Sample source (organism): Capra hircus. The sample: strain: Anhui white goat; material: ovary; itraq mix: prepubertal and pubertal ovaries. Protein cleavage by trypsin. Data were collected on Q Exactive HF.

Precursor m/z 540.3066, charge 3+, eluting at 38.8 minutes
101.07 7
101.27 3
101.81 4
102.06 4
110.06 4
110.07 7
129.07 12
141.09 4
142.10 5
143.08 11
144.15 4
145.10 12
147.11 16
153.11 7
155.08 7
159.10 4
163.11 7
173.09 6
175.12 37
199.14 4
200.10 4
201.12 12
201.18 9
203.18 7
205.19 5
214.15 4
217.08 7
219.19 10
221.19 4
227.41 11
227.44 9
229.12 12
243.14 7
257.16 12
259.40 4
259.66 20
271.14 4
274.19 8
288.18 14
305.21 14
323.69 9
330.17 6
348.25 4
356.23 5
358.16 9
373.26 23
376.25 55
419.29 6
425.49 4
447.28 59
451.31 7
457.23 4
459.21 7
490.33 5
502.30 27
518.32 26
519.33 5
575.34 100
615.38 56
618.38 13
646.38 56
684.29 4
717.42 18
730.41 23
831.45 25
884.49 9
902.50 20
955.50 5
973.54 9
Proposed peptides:
* [iTRAQ8plex]-AAAGAAATDLEVVR (prob. 99%)
Modified residues: an iTRAQ 8-plex tag on the N-terminus; Elemental formula: C62[13C]7H119N20[15N]O23; Calculated monoisotopic mass: 1617.8993 Da; Mass error: -0.8 ppm; Share of listed intensity explained: 78%; Cleavages seen: 13 of 13; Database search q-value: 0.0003; Measured neutral mass: 1617.898 Da; Order not fixed by the main ion series: none
Interpreted peaks:
- internal-AG-CO, 101.07
- immonium E, 102.06
- internal-AG, 129.07
- internal-AA, 143.08
- internal-AT-H2O, 155.08
- internal-AT, 173.09
- y(1)+, 175.12
- internal-VV, 199.14
- internal-AAG, 200.10
- internal-DL-CO, 201.12
- internal-TD, 217.08
- internal-DL, 229.12
- y(4)-NH3++, 243.14
- y(2)-NH3+, 257.16
- internal-AAGA, 271.14
- y(2)+, 274.19
- cleaved tag, 305.21
- internal-TDL, 330.17
- a(1)+, 348.25
- y(3)-NH3+, 356.23
- internal-DLE, 358.16
- y(3)+, 373.26
- b(1)+, 376.25
- a(2)+, 419.29
- b(2)+, 447.28
- internal-DLEV, 457.23
- internal-TDLE, 459.21
- a(3)+, 490.33
- y(4)+, 502.30
- b(3)+, 518.32
- b(4)+, 575.34
- y(5)+, 615.38
- a(5)+, 618.38
- b(5)+, 646.38
- b(6)+, 717.42
- y(6)+, 730.41
- y(7)+, 831.45
- y(8)-H2O+, 884.49
- y(8)+, 902.50
- y(9)+, 973.54